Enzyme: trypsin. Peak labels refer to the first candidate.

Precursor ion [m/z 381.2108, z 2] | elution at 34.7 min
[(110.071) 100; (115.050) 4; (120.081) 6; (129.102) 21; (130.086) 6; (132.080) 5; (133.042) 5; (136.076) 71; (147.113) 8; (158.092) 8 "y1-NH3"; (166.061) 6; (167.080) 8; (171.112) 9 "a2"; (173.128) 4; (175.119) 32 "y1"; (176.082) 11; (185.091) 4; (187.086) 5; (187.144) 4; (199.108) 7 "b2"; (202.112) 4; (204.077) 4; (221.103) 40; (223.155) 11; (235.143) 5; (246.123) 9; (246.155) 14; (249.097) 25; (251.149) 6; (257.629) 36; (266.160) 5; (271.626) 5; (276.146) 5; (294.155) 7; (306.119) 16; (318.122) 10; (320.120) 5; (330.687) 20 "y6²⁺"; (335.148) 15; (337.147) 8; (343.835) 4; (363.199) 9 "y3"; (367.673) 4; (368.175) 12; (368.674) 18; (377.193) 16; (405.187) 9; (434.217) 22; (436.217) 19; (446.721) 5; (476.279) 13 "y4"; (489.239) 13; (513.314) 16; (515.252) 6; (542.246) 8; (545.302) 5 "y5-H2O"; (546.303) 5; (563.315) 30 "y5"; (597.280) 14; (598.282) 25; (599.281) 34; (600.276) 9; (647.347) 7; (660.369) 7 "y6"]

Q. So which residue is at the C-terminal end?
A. That is arginine (R).

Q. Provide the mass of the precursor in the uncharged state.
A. 760.407 Da, obtained as 2 × (m/z − 1.00728).

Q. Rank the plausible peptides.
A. TPSLTSR [secure]

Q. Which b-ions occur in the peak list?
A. b2.

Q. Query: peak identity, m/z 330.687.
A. The ion at m/z 330.687 is y6²⁺, corresponding to the last 6 residues (PSLTSR), charge 2+.

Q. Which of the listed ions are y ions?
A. y1, y3, y4, y5 and y6.

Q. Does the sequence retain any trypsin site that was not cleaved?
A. There are none.